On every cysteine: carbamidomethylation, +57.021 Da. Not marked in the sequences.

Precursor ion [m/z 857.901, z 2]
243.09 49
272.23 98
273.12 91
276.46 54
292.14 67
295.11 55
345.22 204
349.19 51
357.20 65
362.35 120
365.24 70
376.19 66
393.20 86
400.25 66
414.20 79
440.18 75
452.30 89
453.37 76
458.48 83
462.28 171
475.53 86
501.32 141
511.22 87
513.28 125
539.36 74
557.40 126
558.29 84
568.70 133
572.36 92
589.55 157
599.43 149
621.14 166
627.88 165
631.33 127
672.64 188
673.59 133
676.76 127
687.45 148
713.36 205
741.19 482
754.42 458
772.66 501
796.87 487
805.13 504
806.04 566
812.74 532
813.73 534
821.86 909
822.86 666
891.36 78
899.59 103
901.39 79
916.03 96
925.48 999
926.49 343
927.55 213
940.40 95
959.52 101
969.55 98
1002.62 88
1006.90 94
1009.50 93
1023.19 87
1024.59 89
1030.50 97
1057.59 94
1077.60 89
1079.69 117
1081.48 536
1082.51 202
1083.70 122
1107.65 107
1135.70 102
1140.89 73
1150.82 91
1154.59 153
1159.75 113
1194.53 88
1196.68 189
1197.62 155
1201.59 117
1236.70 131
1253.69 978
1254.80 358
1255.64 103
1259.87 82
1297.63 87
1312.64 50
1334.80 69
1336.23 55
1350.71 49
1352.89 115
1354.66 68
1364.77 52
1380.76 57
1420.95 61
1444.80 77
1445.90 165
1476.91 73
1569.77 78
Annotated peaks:
365.24	y3 +AFK
925.48	y8
1024.59	y9 +V
1081.48	y10 +G
1196.68	y11 +D
1253.69	y12 +G
1352.89	y13 +V
741.19	y15^2+ +GA
292.14	b3 +SFG
462.28	b5 +AV
891.36	b10
1350.71	b14
1334.80	y13-H2O
345.22	b4-H2O
501.32	b6-H2O
926.49	y8 iso1
1082.51	y10 iso1
1197.62	y11 iso1
1254.80	y12 iso1
First choice: SFGAVGDGVTDDTQAFK
Probability correct: 99%
PTMs: none
Elemental formula: C74H111N19O28
Theoretical neutral mass: 1713.7846 Da
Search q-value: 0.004
Order not fixed by the main ion series: S1-F2, D11-Q14, A15-K17

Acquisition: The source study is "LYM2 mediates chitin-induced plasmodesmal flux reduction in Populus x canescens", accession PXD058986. Species: Populus tremula x Populus alba. The study asks whether poplar LYM2 paralogs and PcLYM2-2 splice variants are made as proteins and bind chitin. Leaf protein extracts of soil-grown grey poplar were enriched on chitin magnetic beads, and the pull-downs were separated by SDS-PAGE, digested in-gel and analysed by LC-MS/MS; there is no control group. Recorded for this sample: strain: INRA 717-1B4; material: leaf; extract: chitin bead affinity pull-down, SDS-PAGE gel slice in-gel tryptic digest. Digestion: trypsin. Instrument for these spectra: LTQ Orbitrap Velos. Fragment tolerance: 0.5 m/z.